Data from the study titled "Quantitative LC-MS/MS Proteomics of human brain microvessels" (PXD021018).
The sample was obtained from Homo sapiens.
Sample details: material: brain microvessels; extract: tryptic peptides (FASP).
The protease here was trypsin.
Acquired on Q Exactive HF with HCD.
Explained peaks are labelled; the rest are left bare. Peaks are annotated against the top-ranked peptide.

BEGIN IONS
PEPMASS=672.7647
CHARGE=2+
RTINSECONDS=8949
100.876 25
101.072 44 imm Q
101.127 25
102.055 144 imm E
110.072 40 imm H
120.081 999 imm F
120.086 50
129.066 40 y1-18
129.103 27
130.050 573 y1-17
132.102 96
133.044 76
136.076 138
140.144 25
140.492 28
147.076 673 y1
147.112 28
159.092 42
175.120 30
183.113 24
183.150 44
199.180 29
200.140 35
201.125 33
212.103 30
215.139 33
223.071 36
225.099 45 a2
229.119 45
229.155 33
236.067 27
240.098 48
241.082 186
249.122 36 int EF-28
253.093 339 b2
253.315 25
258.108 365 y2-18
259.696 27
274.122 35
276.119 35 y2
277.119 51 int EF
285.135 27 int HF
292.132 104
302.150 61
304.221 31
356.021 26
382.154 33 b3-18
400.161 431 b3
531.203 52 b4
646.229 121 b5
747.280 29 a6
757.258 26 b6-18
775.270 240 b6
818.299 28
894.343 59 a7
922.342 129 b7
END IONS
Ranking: {"DHFMDEFFEQ": "99%"}
Calculated mass: 1343.5129 Da | Mass error: +1.5 ppm | Share of listed intensity explained: 75% | Bonds covered: 8 of 9 | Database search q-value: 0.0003 | Protein's organism: Homo sapiens